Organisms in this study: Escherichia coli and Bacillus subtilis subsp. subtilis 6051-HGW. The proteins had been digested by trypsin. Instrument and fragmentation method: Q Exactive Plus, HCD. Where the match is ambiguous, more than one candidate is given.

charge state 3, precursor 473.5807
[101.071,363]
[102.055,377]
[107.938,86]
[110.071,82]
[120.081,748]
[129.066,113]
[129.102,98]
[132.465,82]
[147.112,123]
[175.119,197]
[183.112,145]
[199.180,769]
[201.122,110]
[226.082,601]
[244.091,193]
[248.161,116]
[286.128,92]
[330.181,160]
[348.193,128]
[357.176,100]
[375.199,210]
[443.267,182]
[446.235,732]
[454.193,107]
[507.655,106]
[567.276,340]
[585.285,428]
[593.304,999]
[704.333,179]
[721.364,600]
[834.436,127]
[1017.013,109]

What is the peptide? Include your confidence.
1. EVENLLQFAAER (very strong)

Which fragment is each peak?
593.304 [y5+], 120.081 [imm. F], 446.235 [y4+], 226.082 [EN-H2O internal], 721.364 [y6+], 585.285 [b5+], 102.055 [a1+], 101.071 [imm. Q], 567.276 [b5-H2O+], 375.199 [y3+], 175.119 [y1+], 244.091 [EN internal], 704.333 [y6-NH3+], 201.122 [a2+], 454.193 [b4-H2O+], 357.176 [ENL internal]

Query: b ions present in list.
b5.

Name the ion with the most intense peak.
Assignment for m/z 593.304: y5+, i.e. the last 5 residues (FAAER), charge 1+.

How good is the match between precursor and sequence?
The calculated m/z comes out at 473.5807, for an error of +0.1 ppm.

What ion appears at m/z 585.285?
m/z 585.285 is b5+: the first 5 residues (EVENL), charge 1+.